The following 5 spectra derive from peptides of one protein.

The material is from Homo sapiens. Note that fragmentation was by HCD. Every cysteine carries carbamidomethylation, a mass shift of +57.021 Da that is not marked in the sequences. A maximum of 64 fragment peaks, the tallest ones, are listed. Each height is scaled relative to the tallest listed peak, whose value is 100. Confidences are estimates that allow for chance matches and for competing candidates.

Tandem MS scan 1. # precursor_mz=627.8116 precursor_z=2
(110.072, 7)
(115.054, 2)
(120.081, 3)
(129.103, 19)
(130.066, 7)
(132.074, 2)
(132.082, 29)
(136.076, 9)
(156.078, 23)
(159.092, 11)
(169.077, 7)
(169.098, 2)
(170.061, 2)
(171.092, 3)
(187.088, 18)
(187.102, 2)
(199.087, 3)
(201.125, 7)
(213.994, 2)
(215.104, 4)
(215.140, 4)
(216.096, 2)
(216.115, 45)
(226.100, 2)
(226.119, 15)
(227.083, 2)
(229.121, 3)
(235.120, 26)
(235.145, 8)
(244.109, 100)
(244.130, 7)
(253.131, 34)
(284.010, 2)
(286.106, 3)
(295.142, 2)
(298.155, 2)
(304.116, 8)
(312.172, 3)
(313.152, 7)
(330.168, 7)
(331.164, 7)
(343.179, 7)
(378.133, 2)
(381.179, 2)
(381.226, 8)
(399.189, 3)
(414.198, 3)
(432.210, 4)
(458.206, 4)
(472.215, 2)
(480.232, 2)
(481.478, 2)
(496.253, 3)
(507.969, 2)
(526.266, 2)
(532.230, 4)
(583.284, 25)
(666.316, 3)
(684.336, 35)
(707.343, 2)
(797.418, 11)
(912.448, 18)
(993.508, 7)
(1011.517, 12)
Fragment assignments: immonium H (110.072); y_1 (156.078); immonium W (159.092); int(DL-28) (201.125); int(VD) (215.104); int(LT) (215.140); a_2 (216.115); b_2-18 (226.100); int(DL) (229.121); y_2-18 (235.120); b_2 (244.109); int(DK) (244.130); y_2 (253.131); int(TSD-18) (286.106); int(TSD) (304.116); int(SDK-18) (313.152); int(DLT) (330.168); int(SDK) (331.164); b_3 (343.179); y_3 (381.226); int(TSDK) (432.210); b_4 (458.206); y_4 (496.253); y_5 (583.284); y_6 (684.336); y_7 (797.418); y_8 (912.448); y_9-18 (993.508); y_9 (1011.517)
ID: GWVDLTSDKPH
How sure: 99%

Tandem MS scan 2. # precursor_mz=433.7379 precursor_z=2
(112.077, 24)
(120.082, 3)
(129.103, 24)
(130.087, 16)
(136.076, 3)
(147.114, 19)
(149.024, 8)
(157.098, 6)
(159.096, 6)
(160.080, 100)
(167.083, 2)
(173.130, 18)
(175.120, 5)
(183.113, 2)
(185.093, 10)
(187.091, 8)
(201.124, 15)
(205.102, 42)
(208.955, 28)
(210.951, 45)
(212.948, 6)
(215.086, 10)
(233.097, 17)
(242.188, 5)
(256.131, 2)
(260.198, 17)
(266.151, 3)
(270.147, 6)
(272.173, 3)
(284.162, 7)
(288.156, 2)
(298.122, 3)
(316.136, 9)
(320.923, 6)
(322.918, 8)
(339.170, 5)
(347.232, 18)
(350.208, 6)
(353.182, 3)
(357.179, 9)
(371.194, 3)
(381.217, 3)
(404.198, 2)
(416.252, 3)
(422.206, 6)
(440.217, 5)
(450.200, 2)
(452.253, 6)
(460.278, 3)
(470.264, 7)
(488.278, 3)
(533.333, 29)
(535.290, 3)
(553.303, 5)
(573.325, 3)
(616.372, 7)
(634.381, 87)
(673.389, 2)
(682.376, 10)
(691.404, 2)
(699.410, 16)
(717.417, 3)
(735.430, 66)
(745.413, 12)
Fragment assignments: y_1-18 (129.103); y_1-17 (130.087); y_1 (147.114); int(TV-28) (173.130); int(TV-18) (183.113); int(TV) (201.124); a_2 (205.102); b_2-18 (215.086); b_2 (233.097); y_2-18 (242.188); y_2 (260.198); int(TVS-18) (270.147); int(TVS) (288.156); b_3-18 (316.136); y_3 (347.232); y_4-18 (416.252); y_5 (533.333); y_6-18 (616.372); y_6 (634.381); y_7-18 (717.417); y_7 (735.430)
ID: MTTVSSLK
How sure: 99%

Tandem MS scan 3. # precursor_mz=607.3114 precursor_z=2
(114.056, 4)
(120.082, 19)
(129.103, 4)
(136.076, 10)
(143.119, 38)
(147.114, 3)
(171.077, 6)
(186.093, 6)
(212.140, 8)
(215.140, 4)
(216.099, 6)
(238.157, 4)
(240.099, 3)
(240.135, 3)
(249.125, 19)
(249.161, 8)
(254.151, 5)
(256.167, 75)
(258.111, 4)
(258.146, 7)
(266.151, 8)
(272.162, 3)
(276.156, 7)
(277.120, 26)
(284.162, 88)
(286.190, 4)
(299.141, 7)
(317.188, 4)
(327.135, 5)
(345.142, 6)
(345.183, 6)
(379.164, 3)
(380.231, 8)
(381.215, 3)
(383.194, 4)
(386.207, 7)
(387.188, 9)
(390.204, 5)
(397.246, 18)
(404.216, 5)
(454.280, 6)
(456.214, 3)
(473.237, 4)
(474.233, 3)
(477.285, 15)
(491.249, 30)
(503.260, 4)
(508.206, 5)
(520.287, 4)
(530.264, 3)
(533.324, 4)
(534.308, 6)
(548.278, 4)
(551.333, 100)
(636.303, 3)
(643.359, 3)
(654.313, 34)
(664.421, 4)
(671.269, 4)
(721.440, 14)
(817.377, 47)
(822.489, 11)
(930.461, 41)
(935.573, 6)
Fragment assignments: b_1 (114.056); y_1-18 (129.103); immonium Y (136.076); y_1 (147.114); b_2 (171.077); int(SQ) (216.099); int(QE-18) (240.099); a_3 (256.167); int(QE) (258.111); y_2-18 (258.146); b_3-18 (266.151); y_2 (276.156); b_3 (284.162); int(YY-28) (299.141); int(YY) (327.135); int(SQE) (345.142); int(YSQ) (379.164); y_3-18 (386.207); y_3-17 (387.188); b_4 (397.246); y_3 (404.216); y_4-18 (473.237); y_4 (491.249); int(YSQE) (508.206); y_5-18 (636.303); y_5 (654.313); y_6 (817.377); y_7 (930.461)
ID: (ac)-AGIIYYSQEK
How sure: 99%

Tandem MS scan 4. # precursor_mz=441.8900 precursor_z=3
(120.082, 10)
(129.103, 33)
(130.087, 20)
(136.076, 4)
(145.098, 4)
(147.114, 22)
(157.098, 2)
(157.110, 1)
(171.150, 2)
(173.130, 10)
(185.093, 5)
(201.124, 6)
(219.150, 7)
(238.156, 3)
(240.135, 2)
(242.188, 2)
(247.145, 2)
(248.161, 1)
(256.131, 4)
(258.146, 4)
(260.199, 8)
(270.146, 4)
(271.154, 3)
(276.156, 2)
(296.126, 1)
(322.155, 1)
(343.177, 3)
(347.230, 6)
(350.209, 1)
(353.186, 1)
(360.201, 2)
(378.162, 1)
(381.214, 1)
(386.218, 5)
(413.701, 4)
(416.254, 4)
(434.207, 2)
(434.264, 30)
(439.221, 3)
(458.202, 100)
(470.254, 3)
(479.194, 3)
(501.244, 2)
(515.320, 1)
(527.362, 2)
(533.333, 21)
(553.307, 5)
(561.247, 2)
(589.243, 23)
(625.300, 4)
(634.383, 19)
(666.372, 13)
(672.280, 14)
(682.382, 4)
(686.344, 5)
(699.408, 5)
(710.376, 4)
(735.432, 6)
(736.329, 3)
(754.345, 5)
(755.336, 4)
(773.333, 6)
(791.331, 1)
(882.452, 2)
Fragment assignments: y_1-18 (129.103); y_1-17 (130.087); y_1 (147.114); int(TV-28) (173.130); int(TV) (201.124); y_2-18 (242.188); y_2 (260.199); b_3 (343.177); y_3 (347.230); y_4-18 (416.254); y_4 (434.264); b_4 (458.202); y_5-18 (515.320); y_5 (533.333); a_5 (561.247); b_5 (589.243); y_6 (634.383); b_6-18 (672.280); y_7 (735.432); b_7-18 (773.333); b_7 (791.331)
ID: REGN(deam)MTTVSSLK
How sure: 90%

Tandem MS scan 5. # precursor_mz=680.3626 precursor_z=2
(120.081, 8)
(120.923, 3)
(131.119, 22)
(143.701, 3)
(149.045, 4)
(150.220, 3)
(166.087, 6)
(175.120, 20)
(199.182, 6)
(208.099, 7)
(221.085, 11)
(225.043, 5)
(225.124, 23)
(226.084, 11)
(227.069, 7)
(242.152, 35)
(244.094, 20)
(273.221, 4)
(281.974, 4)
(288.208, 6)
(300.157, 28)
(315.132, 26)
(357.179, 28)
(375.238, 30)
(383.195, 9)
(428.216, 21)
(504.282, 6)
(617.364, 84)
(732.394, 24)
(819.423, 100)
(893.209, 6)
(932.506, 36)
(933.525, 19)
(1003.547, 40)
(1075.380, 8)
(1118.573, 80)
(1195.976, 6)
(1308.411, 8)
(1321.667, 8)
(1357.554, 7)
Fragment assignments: y_1 (175.120); b_2-17 (225.124); b_2 (242.152); int(QD) (244.094); y_2 (288.208); int(DAI) (300.157); int(QDA) (315.132); b_3 (357.179); y_3 (375.238); b_4 (428.216); y_4 (504.282); y_5 (617.364); y_6 (732.394); y_7 (819.423); y_8 (932.506); y_9 (1003.547); y_10 (1118.573)
ID: IQDAISDLESIR
How sure: 99%

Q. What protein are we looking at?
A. Tetratricopeptide repeat protein 21A (TTC21A, Q8NDW8).

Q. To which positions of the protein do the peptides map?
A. AGIIYYSQEK (10-19), IQDAISDLESIR (55-66), GWVDLTSDKPH (151-161), REGNMTTVSSLK (261-272), MTTVSSLK (265-272).

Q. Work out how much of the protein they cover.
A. 45 of 1320 residues; coverage 3%.